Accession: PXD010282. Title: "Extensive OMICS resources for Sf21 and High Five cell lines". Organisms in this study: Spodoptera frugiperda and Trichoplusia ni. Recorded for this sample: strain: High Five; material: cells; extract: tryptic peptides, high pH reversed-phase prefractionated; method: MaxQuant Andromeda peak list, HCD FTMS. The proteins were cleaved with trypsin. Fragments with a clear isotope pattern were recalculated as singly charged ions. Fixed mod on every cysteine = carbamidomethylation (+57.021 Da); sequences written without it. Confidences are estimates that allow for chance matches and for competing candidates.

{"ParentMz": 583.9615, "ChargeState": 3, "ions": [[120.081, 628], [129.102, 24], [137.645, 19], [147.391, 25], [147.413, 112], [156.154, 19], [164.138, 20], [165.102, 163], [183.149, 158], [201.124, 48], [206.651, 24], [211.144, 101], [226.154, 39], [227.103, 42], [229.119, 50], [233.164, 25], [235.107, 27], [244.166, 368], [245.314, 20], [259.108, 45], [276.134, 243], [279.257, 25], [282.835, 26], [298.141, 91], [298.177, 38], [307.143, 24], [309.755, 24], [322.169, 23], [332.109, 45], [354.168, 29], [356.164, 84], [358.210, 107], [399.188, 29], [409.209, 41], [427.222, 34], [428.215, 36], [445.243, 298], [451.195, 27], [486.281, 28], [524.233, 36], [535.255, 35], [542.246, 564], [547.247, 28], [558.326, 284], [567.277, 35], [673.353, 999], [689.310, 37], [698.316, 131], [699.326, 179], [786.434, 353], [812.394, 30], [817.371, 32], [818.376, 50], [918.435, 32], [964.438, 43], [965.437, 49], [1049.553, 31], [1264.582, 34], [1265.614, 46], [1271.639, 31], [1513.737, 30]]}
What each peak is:
  120.081 imm(F)
  129.102 y1-H2O
  183.149 PL-CO internal
  201.124 LS internal
  211.144 PL internal
  226.154 y2-H2O
  229.119 LD internal
  244.166 y2
  259.108 b2-NH3
  276.134 b2
  298.177 PLS internal
  332.109 SED internal
  356.164 b3-NH3
  358.210 y3
  427.222 y4-H2O
  428.215 y4-NH3
  445.243 y4
  542.246 PLSED internal
  558.326 y5
  673.353 y6
  689.310 PLSEDF internal
  786.434 y7
  817.371 b7
  964.438 b8
  965.437 b8 isotope
Peptide matches: {"FQPLSEDFLDISNPK": "99%"}
Mods: none
Chemical formula: C80H120N18O26
Intensity explained: 75%
Bonds covered: 8 of 14
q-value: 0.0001
Organism: Trichoplusia ni
Residues whose order the peaks leave open: F1-Q2, P3-D7, P14-K15